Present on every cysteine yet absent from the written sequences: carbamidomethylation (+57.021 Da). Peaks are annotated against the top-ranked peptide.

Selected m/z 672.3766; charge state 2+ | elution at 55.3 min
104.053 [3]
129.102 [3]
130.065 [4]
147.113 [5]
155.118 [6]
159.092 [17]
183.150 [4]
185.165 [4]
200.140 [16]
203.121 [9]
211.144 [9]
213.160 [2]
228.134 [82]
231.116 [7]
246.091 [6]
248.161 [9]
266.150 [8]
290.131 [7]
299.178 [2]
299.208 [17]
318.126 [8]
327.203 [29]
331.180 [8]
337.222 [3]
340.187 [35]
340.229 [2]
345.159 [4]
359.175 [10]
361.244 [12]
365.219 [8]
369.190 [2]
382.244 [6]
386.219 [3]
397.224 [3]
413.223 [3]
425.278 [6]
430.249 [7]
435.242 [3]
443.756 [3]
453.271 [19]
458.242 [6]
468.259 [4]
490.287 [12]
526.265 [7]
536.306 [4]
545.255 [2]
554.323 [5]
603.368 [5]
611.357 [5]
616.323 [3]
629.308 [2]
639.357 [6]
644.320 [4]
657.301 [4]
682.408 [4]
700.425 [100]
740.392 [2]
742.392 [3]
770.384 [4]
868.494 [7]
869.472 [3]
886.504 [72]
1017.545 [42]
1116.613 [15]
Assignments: imm M = 104.053, y1-H2O = 129.102, y1 = 147.113, imm W = 159.092, int PL-CO = 183.150, int IV-CO = 185.165, a3 = 200.140, int VM-CO = 203.121, int PL = 211.144, int IV = 213.160, b3 = 228.134, int VM = 231.116, y2 = 248.161, int MW-CO = 290.131, a4 = 299.208, int MW = 318.126, b4 = 327.203, int PLE = 340.187, y3 = 361.244, int WPL = 397.224, a5 = 430.249, y7-NH3++ = 435.242, y7++ = 443.756, int PLEI = 453.271, b5 = 458.242, y4 = 490.287, int WPLE = 526.265, int PLEIT = 554.323, y5 = 603.368, b6 = 644.320, y6-H2O = 682.408, y6 = 700.425, y7-H2O = 868.494, y7-NH3 = 869.472, y7 = 886.504, y8 = 1017.545, y9 = 1116.613
Suggested sequence: GGIVMWPLEITK
Conf.: almost certain
Mods: none
Monoisotopic mass: 1342.7319 Da
Precursor mass error: +5.0 ppm
Explained intensity: 83%
Bonds covered: 9 of 11
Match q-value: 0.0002
Taxon: Anaerostipes caccae
Order taken from the database: G1-I3

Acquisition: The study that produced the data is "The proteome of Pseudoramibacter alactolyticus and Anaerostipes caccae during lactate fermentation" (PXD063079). The study's record names Anaerostipes caccae and Pseudoramibacter alactolyticus. Experimental condition: material: cells; time: mid-exponential phase. Proteins were cut into peptides with trypsin. Acquisition: HCD on Q Exactive.